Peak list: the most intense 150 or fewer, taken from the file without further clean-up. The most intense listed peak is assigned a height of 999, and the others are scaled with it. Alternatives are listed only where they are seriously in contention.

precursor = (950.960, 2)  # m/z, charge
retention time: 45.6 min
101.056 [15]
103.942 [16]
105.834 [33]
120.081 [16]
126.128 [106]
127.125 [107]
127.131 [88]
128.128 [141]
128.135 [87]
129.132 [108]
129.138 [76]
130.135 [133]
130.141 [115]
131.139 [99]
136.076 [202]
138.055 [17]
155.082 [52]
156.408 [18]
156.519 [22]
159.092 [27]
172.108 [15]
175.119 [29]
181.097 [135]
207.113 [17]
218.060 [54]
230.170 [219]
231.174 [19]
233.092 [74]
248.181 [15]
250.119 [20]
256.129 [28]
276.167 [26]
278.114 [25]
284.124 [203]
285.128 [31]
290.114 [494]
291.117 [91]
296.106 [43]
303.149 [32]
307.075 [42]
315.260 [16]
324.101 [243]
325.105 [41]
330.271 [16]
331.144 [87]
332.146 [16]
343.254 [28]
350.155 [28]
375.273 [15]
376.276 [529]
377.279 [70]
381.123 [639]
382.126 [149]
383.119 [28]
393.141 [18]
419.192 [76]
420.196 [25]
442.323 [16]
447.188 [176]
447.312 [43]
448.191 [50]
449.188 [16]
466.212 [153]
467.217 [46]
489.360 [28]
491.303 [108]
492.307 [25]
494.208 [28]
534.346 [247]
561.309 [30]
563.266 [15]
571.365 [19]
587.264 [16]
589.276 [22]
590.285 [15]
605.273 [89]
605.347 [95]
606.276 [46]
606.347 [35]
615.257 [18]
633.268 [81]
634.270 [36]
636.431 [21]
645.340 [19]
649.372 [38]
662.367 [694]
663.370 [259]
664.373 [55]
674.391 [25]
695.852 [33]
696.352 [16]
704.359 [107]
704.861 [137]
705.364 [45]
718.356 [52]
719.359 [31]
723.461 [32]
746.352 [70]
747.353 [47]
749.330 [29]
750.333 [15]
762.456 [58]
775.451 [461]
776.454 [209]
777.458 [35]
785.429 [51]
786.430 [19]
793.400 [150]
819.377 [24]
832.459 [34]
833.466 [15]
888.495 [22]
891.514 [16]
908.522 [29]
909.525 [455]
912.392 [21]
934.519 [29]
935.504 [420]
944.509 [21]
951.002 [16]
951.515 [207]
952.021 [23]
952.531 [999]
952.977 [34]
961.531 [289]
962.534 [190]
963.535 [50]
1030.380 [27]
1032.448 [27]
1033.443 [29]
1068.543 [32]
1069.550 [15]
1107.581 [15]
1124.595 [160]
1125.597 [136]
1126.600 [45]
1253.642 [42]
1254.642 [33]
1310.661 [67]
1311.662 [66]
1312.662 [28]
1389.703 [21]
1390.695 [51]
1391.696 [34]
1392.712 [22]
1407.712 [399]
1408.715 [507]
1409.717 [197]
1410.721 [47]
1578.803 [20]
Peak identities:
  126.128 reporter
  127.125 reporter
  127.131 reporter
  128.128 reporter
  128.135 reporter
  129.132 reporter
  129.138 reporter
  130.135 reporter
  130.141 reporter
  131.139 reporter
  136.076 Y immonium
  155.082 int(PG)
  159.092 W immonium
  218.060 int(C(cam)G)
  230.170 whole tag
  231.174 whole tag M+1
  284.124 int(PGE)
  285.128 int(PGE) M+1
  296.106 a(2)
  324.101 b(2)
  325.105 b(2) M+1
  331.144 int(C(cam)GL)
  332.146 int(C(cam)GL) M+1
  376.276 y(1)
  377.279 y(1) M+1
  381.123 b(3)
  382.126 b(3) M+1
  447.188 int(PGEY)
  448.191 int(PGEY) M+1
  466.212 a(4)
  467.217 a(4) M+1
  491.303 y(2)
  492.307 y(2) M+1
  494.208 b(4)
  605.347 y(3)
  606.347 y(3) M+1
  633.268 int(PGEYW)
  634.270 int(PGEYW) M+1
  645.340 y(4)-NH3
  662.367 y(4)
  663.370 y(4) M+1
  664.373 y(4) M+2
  695.852 y(10)-NH3(2+)
  696.352 y(10)-NH3(2+) M+1
  704.359 y(10)(2+)
  704.861 y(10)(2+) M+1
  705.364 y(10)(2+) M+2
  746.352 int(PGEYWL)
  747.353 int(PGEYWL) M+1
  775.451 y(5)
  776.454 y(5) M+1
  777.458 y(5) M+2
  944.509 y(6)-NH3
  961.531 y(6)
  962.534 y(6) M+1
  963.535 y(6) M+2
  1124.595 y(7)
  1125.597 y(7) M+1
  1126.600 y(7) M+2
  1253.642 y(8)
  1254.642 y(8) M+1
  1310.661 y(9)
  1311.662 y(9) M+1
  1312.662 y(9) M+2
  1389.703 y(10)-H2O
  1390.695 y(10)-NH3
  1391.696 y(10)-NH3 M+1
  1407.712 y(10)
  1408.715 y(10) M+1
  1409.717 y(10) M+2
  1410.721 y(10) M+3
Peptide call: YC(cam)GLPGEYWLGNDK(tmt) (99%)
Monoisotopic mass: 1899.9028 Da
Share of listed intensity explained: 64%
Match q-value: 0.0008
From protein: Fibrinogen beta chain (Fgb, Q8K0E8)
Taxon: Mus musculus
Neutral mass: 1899.905 Da
Order not fixed by the main ion series: Y1-C2

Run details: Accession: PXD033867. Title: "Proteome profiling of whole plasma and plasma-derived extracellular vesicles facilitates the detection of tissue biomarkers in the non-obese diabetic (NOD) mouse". Species: Mus musculus. Conditions of this sample: strain: NOD; fraction: HiRIEF fraction 02. Proteolytic enzyme: trypsin. The instrument was Q Exactive HF, and the fragmentation method was HCD.